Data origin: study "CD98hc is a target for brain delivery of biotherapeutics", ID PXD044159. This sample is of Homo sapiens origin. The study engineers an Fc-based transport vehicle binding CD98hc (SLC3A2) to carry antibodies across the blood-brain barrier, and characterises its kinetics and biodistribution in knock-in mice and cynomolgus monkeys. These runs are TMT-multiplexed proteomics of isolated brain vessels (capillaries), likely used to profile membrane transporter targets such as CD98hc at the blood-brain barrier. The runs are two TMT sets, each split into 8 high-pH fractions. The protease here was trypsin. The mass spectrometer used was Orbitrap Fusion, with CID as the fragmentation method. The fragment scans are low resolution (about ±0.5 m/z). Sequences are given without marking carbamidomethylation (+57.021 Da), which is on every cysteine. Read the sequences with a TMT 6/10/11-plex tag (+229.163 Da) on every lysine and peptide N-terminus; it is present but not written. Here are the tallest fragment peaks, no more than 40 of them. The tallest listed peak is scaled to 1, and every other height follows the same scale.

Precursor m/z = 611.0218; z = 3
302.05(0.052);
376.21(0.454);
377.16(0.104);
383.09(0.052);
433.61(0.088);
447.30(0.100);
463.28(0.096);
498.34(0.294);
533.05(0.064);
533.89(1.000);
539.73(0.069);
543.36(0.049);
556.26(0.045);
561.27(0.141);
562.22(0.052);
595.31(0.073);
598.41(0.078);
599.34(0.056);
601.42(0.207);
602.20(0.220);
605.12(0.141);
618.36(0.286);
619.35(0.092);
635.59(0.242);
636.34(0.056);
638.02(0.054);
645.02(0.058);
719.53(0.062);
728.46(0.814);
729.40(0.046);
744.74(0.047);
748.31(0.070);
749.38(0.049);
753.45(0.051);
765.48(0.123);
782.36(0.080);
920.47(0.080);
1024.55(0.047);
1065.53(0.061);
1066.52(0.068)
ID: QANPILEAFGNAK (secure, 98%)
Molecular formula: C77[13C]8H137N19[15N]2O23
Precursor mass error: +1.7 ppm
Bond coverage: 9 of 12
Neutral mass: 1830.044 Da
Termini: one end was not made by the enzyme
Residues the ladder does not order: Q1-N3, P4-I5
Fragment annotation:
302.05(0.052) [?];
376.21(0.454) [y(1)];
377.16(0.104) [y(1) 13C];
383.09(0.052) [?];
433.61(0.088) [b(6)++];
447.30(0.100) [y(2)];
463.28(0.096) [?];
498.34(0.294) [b(7)++];
533.05(0.064) [?];
533.89(1.000) [b(8)++];
539.73(0.069) [y(8)++];
543.36(0.049) [?];
556.26(0.045) [?];
561.27(0.141) [y(3)];
562.22(0.052) [y(3) 13C];
595.31(0.073) [?];
598.41(0.078) [b(9)-H2O++];
599.34(0.056) [?];
601.42(0.207) [?];
602.20(0.220) [?];
605.12(0.141) [precursor-H2O+++];
618.36(0.286) [y(4)];
619.35(0.092) [y(4) 13C];
635.59(0.242) [?];
636.34(0.056) [?];
638.02(0.054) [?];
645.02(0.058) [y(10)++];
719.53(0.062) [b(12)-H2O++];
728.46(0.814) [b(12)++];
729.40(0.046) [?];
744.74(0.047) [?];
748.31(0.070) [y(5)-NH3];
749.38(0.049) [?];
753.45(0.051) [b(5)];
765.48(0.123) [y(5)];
782.36(0.080) [?];
920.47(0.080) [?];
1024.55(0.047) [?];
1065.53(0.061) [?];
1066.52(0.068) [b(8)]